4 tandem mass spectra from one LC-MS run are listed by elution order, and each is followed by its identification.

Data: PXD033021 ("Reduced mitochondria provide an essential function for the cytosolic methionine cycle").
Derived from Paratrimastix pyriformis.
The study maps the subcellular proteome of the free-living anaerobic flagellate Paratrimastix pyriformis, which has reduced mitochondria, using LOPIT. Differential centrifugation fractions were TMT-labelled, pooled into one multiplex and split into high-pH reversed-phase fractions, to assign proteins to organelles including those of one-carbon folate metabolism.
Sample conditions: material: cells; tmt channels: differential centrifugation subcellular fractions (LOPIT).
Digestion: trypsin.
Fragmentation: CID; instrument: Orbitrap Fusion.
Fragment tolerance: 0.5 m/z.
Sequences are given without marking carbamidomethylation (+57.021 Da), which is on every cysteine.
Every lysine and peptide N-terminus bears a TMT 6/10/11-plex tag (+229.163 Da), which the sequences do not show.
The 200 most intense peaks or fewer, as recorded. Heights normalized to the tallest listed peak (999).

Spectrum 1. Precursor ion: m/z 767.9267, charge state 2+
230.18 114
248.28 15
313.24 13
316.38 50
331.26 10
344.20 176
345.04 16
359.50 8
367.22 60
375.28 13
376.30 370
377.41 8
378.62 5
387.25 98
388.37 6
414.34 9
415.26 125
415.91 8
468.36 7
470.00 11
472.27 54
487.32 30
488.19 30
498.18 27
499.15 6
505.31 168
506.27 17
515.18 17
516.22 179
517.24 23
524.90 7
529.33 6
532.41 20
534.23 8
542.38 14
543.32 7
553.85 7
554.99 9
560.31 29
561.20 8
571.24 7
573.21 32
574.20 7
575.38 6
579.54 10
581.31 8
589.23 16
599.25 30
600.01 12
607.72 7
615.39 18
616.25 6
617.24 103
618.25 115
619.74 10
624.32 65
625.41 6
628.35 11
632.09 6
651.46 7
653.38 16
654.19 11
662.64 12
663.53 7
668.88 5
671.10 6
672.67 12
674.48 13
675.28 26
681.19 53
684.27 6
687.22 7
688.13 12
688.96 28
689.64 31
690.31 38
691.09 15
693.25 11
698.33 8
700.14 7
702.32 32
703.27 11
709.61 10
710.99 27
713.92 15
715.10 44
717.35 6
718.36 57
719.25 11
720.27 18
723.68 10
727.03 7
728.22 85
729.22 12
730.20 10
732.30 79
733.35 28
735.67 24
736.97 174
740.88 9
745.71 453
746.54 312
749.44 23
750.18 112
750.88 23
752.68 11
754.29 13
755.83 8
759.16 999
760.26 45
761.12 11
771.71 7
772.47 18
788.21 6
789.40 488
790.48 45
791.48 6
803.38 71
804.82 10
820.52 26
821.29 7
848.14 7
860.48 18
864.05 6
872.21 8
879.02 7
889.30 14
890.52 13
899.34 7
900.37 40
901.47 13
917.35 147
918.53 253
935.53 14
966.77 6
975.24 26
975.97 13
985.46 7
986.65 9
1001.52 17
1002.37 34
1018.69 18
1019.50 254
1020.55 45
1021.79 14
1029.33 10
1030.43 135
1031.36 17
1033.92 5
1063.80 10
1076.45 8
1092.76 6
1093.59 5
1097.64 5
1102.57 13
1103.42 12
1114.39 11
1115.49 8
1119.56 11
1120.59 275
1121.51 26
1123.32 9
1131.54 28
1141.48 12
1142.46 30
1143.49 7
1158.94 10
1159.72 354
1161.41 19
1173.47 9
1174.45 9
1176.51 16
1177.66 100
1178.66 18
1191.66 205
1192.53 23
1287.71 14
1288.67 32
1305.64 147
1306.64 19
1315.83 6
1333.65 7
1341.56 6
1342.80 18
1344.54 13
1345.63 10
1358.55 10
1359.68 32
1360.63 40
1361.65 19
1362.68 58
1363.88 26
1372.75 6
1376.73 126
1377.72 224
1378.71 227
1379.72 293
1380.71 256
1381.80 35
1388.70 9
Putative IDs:
1. NATTEGNLEK | 99%
Modified residues: only the fixed ones; Bond coverage: 9 of 9; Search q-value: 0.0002
Assigned peaks:
a1: 316.38
b1: 344.20
y1: 376.30
y1 iso1: 377.41
a2: 387.25
b2: 415.26
y2-H2O: 487.32
b3-H2O: 498.18
b3-H2O iso1: 499.15
y2: 505.31
y2 iso1: 506.27
b3: 516.22
b3 iso1: 517.24
b4-H2O: 599.25
b4: 617.24
y3: 618.25
a5: 718.36
b5-H2O: 728.22
b5-H2O iso1: 729.22
y4: 732.30
y4 iso1: 733.35
parent-H2O^2: 759.16
y5: 789.40
y5 iso1: 790.48
b6: 803.38
b7: 917.35
y6: 918.53
y7: 1019.50
y7 iso1: 1020.55
b8: 1030.43
b8 iso1: 1031.36
y8: 1120.59
y8 iso1: 1121.51
a9: 1131.54
b9-NH3: 1142.46
b9-NH3 iso1: 1143.49
b9: 1159.72
y9: 1191.66
y9 iso1: 1192.53

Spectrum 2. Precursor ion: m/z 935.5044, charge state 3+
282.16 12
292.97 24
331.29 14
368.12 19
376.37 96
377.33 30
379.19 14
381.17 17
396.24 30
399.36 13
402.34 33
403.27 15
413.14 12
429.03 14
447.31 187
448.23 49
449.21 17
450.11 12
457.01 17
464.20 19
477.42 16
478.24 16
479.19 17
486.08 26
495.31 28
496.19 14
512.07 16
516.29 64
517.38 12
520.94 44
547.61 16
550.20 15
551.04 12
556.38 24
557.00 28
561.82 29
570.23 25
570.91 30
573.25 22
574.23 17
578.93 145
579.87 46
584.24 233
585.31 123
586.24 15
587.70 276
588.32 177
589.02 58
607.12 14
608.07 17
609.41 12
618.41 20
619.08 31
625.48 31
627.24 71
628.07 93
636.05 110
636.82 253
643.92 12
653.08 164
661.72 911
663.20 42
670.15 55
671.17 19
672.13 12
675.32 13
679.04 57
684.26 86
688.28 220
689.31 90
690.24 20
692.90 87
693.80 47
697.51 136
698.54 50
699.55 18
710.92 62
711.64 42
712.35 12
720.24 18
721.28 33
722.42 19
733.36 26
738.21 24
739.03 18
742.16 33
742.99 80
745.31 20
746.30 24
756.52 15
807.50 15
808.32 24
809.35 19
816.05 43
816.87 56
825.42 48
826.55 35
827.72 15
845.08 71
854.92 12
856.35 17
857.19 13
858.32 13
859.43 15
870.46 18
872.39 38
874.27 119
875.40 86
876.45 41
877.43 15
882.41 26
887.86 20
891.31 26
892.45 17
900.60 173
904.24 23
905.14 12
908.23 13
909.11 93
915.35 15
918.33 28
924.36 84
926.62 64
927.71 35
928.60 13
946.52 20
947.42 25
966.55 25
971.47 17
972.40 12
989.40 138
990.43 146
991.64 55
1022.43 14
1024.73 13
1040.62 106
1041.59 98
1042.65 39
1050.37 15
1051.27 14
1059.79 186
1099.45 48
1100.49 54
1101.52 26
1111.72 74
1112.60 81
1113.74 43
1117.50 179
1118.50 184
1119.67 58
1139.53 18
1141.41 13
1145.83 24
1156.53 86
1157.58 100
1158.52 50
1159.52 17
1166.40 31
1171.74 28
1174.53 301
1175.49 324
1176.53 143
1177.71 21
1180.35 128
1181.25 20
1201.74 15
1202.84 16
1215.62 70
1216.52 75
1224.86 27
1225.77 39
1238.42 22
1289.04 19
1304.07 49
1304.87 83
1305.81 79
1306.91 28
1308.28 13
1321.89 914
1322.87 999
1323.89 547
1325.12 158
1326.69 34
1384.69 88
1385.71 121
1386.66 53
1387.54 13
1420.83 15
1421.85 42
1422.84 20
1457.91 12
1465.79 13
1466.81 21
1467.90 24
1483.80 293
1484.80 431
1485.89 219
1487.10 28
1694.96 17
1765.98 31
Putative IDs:
1. TANGDGEDQGPLVPLANTQLHAK | 99%
Modified residues: only the fixed ones; Bond coverage: 18 of 22; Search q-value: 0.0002
Assigned peaks:
y1: 376.37
y1 iso1: 377.33
b2: 402.34
y2: 447.31
y2 iso1: 448.23
b3: 516.29
b3 iso1: 517.38
b4: 573.25
y3: 584.24
y10^2: 661.72
b5: 688.28
b5 iso1: 689.31
b12^2: 692.90
y4: 697.51
y4 iso1: 698.54
y11^2: 710.92
y13^2: 816.05
y5: 825.42
b7 or b16-H2O^2: 874.27
y6: 926.62
y6 iso1: 927.71
b8: 989.40
b18^2: 990.43
y7: 1040.62
b9-H2O: 1099.45
b9-NH3: 1100.49
b9-NH3 iso1: 1101.52
y8: 1111.72
b9: 1117.50
b10-H2O: 1156.53
b10-NH3: 1157.58
b10-NH3 iso1: 1158.52
b10: 1174.53
y9: 1224.86
y10-NH3: 1304.87
y10-NH3 iso1: 1305.81
y10: 1321.89
b12: 1384.69
b13: 1483.80

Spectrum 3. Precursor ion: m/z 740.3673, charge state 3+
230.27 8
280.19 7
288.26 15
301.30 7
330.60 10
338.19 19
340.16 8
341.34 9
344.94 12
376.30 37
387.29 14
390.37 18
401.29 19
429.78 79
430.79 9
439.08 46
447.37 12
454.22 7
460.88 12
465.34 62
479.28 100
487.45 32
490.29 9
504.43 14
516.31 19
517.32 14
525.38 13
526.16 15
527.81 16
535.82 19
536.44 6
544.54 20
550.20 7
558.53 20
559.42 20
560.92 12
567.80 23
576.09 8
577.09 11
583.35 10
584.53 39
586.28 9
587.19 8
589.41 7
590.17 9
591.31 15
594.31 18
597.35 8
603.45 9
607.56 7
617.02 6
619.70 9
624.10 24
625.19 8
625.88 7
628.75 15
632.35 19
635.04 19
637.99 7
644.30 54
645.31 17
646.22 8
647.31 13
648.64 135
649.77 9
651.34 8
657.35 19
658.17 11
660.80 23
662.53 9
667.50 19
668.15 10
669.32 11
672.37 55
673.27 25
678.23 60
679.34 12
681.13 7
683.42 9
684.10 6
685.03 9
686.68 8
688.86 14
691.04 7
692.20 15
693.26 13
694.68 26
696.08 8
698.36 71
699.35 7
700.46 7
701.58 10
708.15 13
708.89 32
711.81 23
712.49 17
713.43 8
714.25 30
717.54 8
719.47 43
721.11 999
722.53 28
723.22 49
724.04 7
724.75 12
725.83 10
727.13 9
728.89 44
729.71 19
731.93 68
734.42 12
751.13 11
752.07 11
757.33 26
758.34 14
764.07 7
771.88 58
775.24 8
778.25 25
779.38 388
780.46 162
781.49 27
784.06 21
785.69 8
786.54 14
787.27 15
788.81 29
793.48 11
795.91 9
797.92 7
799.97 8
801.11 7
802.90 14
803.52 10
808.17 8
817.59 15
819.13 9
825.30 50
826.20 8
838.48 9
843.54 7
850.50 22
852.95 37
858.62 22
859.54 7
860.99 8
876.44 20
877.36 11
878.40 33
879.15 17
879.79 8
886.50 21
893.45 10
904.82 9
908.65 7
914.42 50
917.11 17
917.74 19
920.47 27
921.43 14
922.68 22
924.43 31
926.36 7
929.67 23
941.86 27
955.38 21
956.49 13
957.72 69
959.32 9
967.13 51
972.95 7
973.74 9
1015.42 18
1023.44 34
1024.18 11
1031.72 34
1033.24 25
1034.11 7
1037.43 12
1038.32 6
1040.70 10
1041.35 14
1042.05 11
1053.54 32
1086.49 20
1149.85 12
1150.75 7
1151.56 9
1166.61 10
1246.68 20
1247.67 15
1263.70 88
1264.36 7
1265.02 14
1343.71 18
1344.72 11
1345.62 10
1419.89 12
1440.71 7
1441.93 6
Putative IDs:
1. APSYMPPPPMGATGMDTIR | 99%
Modified residues: only the fixed ones; Bond coverage: 5 of 18; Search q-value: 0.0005
Assigned peaks:
b9^2: 584.53
y12^2: 624.10
b4: 648.64
b4 iso1: 649.77
y13^2: 672.37
y14^2: 721.11
b5: 779.38
b5 iso1: 780.46
b6: 876.44
b6 iso1: 877.36
y12: 1246.68
y12 iso1: 1247.67

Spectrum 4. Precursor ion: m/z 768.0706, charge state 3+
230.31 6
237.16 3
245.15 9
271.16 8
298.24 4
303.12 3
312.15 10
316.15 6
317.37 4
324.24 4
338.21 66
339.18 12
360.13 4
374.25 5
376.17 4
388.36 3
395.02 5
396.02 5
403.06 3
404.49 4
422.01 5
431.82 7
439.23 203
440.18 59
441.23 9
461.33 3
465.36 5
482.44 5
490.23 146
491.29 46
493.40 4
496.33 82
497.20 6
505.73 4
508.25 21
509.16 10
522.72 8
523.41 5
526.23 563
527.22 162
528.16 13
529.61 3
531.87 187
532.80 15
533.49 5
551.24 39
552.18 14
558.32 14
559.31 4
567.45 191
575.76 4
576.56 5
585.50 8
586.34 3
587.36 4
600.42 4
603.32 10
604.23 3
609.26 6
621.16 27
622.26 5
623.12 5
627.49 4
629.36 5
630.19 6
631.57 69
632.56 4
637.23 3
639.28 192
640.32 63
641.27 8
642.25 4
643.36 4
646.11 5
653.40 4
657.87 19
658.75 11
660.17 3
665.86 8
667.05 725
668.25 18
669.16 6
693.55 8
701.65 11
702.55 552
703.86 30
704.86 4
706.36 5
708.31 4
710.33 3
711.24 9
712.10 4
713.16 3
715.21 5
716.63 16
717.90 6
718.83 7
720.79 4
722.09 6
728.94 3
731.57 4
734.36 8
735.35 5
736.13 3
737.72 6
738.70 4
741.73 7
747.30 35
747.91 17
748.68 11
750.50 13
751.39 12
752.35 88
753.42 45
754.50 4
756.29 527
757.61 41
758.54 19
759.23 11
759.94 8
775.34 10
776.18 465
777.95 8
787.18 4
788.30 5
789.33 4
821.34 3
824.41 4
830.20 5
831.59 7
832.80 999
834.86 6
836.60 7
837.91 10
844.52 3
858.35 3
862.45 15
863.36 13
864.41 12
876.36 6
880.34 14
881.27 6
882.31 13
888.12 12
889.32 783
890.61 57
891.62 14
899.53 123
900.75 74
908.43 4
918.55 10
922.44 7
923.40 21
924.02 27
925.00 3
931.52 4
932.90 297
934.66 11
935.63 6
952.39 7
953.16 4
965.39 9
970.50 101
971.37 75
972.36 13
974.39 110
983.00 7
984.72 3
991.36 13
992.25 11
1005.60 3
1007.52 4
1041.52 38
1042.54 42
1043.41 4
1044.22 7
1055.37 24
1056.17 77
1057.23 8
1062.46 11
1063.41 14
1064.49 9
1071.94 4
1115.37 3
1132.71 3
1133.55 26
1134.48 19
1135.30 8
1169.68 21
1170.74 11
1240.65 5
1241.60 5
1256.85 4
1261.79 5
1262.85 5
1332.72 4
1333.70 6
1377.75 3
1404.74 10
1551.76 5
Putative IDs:
1. SYAPVDEAAQAAFLLSTYR | 99%
Modified residues: only the fixed ones; Bond coverage: 13 of 18; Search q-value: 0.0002
Assigned peaks:
y2: 338.21
y3: 439.23
y3 iso1: 440.18
b7^2: 496.33
y4-H2O: 508.25
y4: 526.23
y4 iso1: 527.22
b8^2: 531.87
b3: 551.24
b3 iso1: 552.18
b9^2: 567.45
b10^2: 631.57
y5: 639.28
y5 iso1: 640.32
b11^2: 667.05
b12^2: 702.55
b5: 747.30
y6: 752.35
y6 iso1: 753.42
b13^2: 776.18
b14^2: 832.80
b15^2: 889.32
y7: 899.53
b16-H2O^2: 923.40
b16^2: 932.90
y8: 970.50
y8 iso1: 971.37
y9: 1041.52
b9: 1133.55
b9 iso1: 1134.48
y10: 1169.68
y10 iso1: 1170.74